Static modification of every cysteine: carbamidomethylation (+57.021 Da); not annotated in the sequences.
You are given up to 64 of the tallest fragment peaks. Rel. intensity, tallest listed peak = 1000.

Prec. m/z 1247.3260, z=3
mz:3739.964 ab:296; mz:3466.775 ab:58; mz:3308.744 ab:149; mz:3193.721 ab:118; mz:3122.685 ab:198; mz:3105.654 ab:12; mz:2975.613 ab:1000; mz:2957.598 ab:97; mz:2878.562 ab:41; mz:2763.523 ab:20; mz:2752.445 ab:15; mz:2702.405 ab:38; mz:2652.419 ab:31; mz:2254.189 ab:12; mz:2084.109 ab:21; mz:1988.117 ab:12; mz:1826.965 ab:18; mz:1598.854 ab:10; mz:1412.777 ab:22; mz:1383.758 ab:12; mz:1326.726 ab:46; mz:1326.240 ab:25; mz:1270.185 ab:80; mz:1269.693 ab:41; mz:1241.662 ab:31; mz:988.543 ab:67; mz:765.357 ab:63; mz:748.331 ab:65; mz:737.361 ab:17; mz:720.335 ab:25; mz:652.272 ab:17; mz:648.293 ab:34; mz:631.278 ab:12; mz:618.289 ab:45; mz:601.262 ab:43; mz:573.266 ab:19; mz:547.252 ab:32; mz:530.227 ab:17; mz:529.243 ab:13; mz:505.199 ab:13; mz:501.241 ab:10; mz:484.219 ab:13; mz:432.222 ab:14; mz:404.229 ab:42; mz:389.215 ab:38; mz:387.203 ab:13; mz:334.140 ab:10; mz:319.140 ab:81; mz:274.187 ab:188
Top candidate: FGNIDAFPNLLGGGLAVKEEREPLVDVIKGSDDVR
ID confidence: good, 90%
PTMs: none; Molecular formula: C166H267N45O53; Theoretical neutral mass: 3738.9581 Da; Error: -0.5 ppm; Matched intensity: 87%; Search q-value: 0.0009; From protein: Heat shock protein Hsp20 (hsp20-4, A0A060HNB5); Position in protein: 83-117; Residues the ladder does not order: F1-N3, N9-L15, A16-V17, K18-E19, E20-E22, P23-D26, V27-K29, G30-D32, V34-R35
Fragment matches:
- 274.187: y2
- 319.140: b3
- 334.140: int DAF
- 389.215: y3
- 404.229: a4
- 432.222: b4
- 529.243: b5-H2O
- 530.227: b5-NH3
- 547.252: b5
- 573.266: y5-H2O
- 601.262: b6-NH3
- 618.289: b6
- 648.293: y6
- 737.361: a7
- 748.331: b7-NH3
- 765.357: b7
- 988.543: y9
- 1241.662: parent-NH3^3+
- 1412.777: y13
- 1826.965: y16
- 2084.109: y18
- 2254.189: y20
- 2752.445: b26
- 2878.562: y27
- 2957.598: y28-H2O
- 2975.613: y28
- 3105.654: y29-NH3
- 3122.685: y29
- 3193.721: y30
- 3308.744: y31
- 3466.775: b33
- 3739.964: parent

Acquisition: Sample from Nitrososphaera viennensis EN76. Recorded for this sample: strain: EN76; material: cells; treatment: copper limitation (TETA chelator); time: 13 days; extract: TRIzol protein extract. enzyme=trypsin. Tandem mass spectra were obtained on Q Exactive Plus. The peak lists were processed by MaxQuant, which moves fragments of known charge to their 1+ m/z.